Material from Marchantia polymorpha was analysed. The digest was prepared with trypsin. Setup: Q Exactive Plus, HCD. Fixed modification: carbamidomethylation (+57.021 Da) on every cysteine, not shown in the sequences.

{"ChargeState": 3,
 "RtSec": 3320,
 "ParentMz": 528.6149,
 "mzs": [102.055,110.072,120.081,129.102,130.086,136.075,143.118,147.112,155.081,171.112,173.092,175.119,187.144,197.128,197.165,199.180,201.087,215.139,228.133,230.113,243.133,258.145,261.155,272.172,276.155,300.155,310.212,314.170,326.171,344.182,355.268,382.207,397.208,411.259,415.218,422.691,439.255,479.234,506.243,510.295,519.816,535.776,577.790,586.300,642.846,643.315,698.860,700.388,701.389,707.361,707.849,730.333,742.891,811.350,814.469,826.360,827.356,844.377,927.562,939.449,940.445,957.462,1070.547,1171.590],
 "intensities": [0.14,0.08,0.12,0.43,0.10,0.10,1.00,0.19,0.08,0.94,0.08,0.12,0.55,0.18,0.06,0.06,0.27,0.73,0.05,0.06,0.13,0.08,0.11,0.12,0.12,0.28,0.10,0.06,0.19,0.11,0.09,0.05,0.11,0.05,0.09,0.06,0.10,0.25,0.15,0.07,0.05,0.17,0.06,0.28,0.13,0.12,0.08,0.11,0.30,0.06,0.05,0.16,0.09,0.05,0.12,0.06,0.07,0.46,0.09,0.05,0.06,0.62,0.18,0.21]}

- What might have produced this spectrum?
  VAEITILNSHTEEK 99%

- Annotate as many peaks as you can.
  - 102.06: immonium E
- 110.07: immonium H
- 129.10: y1-H2O
- 130.09: y1-NH3
- 143.12: a2
- 147.11: y1
- 171.11: b2
- 173.09: internal AE-CO
- 187.14: internal IT-CO
- 197.13: internal IT-H2O
- 201.09: internal AE
- 215.14: internal IT
- 228.13: internal LN
- 243.13: internal EI
- 258.15: y2-H2O
- 276.16: y2
- 300.16: b3
- 314.17: internal AEI
- 326.17: internal EIT-H2O
- 344.18: internal EIT
- 415.22: internal AEIT
- 422.69: y7^2+
- 479.23: y8^2+
- 506.24: y4
- 535.78: y9^2+
- 577.79: y10-NH3^2+
- 586.30: y10^2+
- 642.85: y11^2+
- 707.36: y12^2+
- 730.33: y6
- 826.36: y7-H2O
- 827.36: y7-NH3
- 844.38: y7
- 939.45: y8-H2O
- 940.45: y8-NH3
- 957.46: y8
- 1070.55: y9
- 1171.59: y10

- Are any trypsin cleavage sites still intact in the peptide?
  There are none.

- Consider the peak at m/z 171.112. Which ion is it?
  The peak at m/z 171.112 is assigned to b2, which represents the first 2 residues (VA), charge 1+.